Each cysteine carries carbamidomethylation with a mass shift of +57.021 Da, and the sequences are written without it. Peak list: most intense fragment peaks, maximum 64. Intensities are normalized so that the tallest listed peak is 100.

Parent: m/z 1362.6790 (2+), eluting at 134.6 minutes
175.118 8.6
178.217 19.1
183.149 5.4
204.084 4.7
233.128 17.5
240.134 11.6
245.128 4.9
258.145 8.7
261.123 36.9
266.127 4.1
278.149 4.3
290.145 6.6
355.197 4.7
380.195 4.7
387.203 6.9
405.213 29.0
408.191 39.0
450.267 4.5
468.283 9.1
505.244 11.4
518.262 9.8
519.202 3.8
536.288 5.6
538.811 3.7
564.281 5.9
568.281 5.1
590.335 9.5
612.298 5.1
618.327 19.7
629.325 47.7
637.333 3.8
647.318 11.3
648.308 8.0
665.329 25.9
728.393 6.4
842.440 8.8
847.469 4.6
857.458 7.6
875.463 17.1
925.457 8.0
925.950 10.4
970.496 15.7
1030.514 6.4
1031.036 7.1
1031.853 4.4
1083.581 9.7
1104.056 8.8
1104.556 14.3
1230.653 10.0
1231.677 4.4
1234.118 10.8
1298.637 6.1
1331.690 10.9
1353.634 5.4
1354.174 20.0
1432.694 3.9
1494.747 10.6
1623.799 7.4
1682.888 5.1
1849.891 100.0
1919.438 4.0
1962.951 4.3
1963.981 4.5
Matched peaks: 175.118 y1 +R | 290.145 y2 +D | 629.325 y5 +PLE | 728.393 y6 +V | 842.440 y7 +N | 970.496 y8 +Q | 1083.581 y9 +I | 1230.653 y10 +F | 1331.690 y11 +T | 1494.747 y12 +Y | 1623.799 y13 +E | 1849.891 y15 +PE | 925.457 y15^2 | 1030.514 y17^2 +PI | 1104.056 y18^2 +F | 1234.118 y20^2 +PY | 258.145 b2 +EK | 355.197 b3 +P | 518.262 b4 +Y | 665.329 b5 +F | 875.463 b7 +PI | 612.298 y5-17 | 240.134 b2-18 | 647.318 b5-18 | 648.308 b5-17 | 857.458 b7-18 | 637.333 a5 | 847.469 a7 | 1354.174 precursor-17^2 | 233.128 internal-PY-28 | 245.128 internal-FP | 261.123 internal-PY | 408.191 internal-PYF | 505.244 internal-PYFP | 536.288 internal-KPYF | 618.327 internal-PYFPI | 925.950 y15^2 iso1 | 1104.556 y18^2 iso1
Candidates:
1) EKPYFPIPEEYTFIQNVPLEDR - very high
Molecular formula: C128H186N28O38
Mass error: -1.8 ppm
Share of listed intensity explained: 77%
Protein: Heterogeneous nuclear ribonucleoprotein U (HNRNPU, Q00839)
Protein's organism: Homo sapiens
Observed mass: 2723.343 Da

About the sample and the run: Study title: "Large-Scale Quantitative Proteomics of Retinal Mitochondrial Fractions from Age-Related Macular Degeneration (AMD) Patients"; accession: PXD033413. Species of origin: Homo sapiens. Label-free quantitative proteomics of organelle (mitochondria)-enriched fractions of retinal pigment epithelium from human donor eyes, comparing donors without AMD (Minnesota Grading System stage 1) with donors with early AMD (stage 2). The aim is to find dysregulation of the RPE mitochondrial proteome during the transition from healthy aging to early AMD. The sample: material: retinal pigment epithelium, organelle-enriched fraction; clinical group: early AMD (Minnesota Grading System stage 2). The proteins were cleaved with trypsin. Recorded on Orbitrap Fusion Lumos.